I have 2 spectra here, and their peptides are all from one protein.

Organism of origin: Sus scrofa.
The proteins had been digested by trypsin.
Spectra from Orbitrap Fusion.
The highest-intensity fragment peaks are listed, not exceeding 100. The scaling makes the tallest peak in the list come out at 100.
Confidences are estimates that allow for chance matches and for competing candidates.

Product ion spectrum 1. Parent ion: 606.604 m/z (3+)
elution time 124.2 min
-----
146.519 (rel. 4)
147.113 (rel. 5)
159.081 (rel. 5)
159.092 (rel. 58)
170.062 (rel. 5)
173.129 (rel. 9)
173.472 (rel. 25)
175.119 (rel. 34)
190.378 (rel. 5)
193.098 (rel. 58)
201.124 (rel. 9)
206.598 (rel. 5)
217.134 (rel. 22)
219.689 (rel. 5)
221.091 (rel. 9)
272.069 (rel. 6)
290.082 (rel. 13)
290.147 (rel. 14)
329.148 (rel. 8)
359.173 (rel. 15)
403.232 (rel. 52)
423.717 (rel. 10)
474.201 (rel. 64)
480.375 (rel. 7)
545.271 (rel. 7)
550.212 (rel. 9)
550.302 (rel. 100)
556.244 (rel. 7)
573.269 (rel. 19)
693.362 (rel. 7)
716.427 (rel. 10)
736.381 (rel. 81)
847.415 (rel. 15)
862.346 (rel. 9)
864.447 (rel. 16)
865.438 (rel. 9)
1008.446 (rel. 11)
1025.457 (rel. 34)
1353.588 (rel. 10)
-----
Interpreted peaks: 159.092 is immonium W, 175.119 is y1, 193.098 is a2, 221.091 is b2, 290.082 is int C[+58.0055]Q, 290.147 is y2, 329.148 is int NDV, 359.173 is int PFN, 403.232 is y3, 423.717 is y6-H2O^2+, 474.201 is int PFND, 550.302 is y4, 573.269 is int PFNDV, 736.381 is y5, 847.415 is y6-NH3, 864.447 is y6, 1025.457 is y7, 1353.588 is y10
Proposed peptide: GYPFNDVC[+58.0055]QWFIDR
Estimated confidence: 99%
Competing matches: none found

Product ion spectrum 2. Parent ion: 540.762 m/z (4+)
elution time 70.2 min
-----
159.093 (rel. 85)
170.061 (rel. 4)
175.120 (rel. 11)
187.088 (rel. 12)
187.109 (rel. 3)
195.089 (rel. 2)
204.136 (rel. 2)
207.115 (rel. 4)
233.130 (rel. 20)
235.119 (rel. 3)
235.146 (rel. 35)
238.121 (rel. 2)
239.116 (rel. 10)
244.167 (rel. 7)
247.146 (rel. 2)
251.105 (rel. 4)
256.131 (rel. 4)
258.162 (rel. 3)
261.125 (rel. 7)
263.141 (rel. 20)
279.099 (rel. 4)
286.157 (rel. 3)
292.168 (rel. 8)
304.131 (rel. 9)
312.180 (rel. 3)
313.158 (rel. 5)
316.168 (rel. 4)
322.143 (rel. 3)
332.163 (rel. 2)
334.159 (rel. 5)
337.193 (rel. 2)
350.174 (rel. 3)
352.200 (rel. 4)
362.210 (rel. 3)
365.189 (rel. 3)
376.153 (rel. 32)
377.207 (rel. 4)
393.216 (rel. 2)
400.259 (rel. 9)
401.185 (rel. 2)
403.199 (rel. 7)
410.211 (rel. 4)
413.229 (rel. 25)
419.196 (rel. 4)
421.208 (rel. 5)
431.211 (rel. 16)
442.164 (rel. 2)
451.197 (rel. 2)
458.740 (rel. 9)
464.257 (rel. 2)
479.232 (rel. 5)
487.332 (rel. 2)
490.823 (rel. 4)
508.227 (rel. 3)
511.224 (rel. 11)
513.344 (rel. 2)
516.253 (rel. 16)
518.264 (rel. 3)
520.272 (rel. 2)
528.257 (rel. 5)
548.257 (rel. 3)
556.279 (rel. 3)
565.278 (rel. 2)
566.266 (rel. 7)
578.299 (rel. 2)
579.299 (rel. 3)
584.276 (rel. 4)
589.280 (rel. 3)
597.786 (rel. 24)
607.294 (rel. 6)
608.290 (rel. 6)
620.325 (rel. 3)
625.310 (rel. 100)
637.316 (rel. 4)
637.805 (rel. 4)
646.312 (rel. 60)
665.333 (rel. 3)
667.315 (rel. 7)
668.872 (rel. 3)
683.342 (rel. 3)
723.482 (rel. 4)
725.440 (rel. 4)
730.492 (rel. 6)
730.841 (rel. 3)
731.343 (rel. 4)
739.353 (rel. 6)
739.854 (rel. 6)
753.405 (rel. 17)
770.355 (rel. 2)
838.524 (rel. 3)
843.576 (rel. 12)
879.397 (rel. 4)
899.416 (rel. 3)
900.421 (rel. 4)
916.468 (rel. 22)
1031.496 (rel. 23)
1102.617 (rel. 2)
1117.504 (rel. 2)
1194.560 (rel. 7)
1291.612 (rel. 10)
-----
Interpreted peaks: 159.093 is immonium W, 175.120 is y1, 187.109 is int VS, 233.130 is int PY-CO, 235.146 is a2, 239.116 is int TH, 251.105 is int YD-CO, 261.125 is int PY, 263.141 is b2, 279.099 is int YD, 292.168 is int YK, 304.131 is int SSF-H2O, 312.180 is y2, 313.158 is y5^2+, 322.143 is int SSF, 332.163 is int YVS-H2O, 334.159 is int FW, 350.174 is int YVS, 362.210 is b3, 376.153 is int PYD, 377.207 is y6^2+, 413.229 is y3, 431.211 is y10^3+, 442.164 is int YDY, 451.197 is int PDTH, 458.740 is y7^2+, 508.227 is int SSFW, 511.224 is y4-NH3, 516.253 is y8^2+, 518.264 is b5-H2O, 528.257 is y4, 597.786 is y9^2+, 607.294 is y5-H2O, 608.290 is y5-NH3, 625.310 is y5, 637.805 is y10-NH3^2+, 646.312 is y10^2+, 665.333 is b6-H2O, 667.315 is int PYDYK, 683.342 is b6, 730.841 is y11-NH3^2+, 731.343 is y11-NH3^2+ isotope, 739.353 is y11^2+, 739.854 is y11^2+ isotope, 753.405 is y6, 916.468 is y7, 1031.496 is y8, 1194.560 is y9, 1291.612 is y10
Proposed peptide: VYVSSFWPYDYKPDTHR
Estimated confidence: 99%
Competing matches: none found

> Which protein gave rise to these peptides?
Sarcalumenin (SRL, F1RK48).

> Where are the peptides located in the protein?
GYPFNDVCQWFIDR (535-548), VYVSSFWPYDYKPDTHR (619-635).

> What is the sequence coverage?
4%, that is 31 of 804 residues.